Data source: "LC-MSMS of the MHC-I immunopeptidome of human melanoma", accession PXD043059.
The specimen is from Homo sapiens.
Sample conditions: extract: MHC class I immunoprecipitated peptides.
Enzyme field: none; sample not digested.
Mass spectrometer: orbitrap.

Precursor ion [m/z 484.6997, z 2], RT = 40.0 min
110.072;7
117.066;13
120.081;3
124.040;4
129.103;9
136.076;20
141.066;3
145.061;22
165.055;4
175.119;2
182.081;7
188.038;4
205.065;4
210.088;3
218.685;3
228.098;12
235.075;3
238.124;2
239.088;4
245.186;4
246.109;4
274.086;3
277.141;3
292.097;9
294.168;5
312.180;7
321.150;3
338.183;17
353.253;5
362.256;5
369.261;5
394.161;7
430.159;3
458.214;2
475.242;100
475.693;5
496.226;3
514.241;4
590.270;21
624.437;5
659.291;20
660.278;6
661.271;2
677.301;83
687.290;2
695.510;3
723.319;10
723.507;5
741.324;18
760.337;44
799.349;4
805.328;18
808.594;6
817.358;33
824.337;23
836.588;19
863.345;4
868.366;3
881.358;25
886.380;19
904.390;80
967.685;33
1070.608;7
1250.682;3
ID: SGM[+15.9949]SDHRY
Estimated confidence: 0.99
Modifications: oxidation on M3 | Backbone bonds with an ion: 7 of 7 | Order not fixed by the main ion series: none
Fragment assignments:
* 110.072 = imm H
* 117.066 = a(2)
* 136.076 = imm Y
* 145.061 = b(2)
* 182.081 = y(1)
* 205.065 = int(GM[+15.9949])
* 228.098 = b(3)-64
* 235.075 = int(M[+15.9949]S)
* 274.086 = b(3)-18
* 292.097 = b(3)
* 294.168 = int(HR)
* 338.183 = y(2)
* 394.161 = b(7)^2
* 430.159 = b(5)-64
* 458.214 = y(3)-17
* 475.242 = y(3)
* 475.693 = precursor-18^2
* 496.226 = int(SDHR)
* 590.270 = y(4)
* 659.291 = y(5)-18
* 660.278 = y(5)-17
* 677.301 = y(5)
* 723.319 = b(7)-64
* 760.337 = y(6)-64
* 817.358 = y(7)-64
* 824.337 = y(6)
* 863.345 = y(7)-18
* 881.358 = y(7)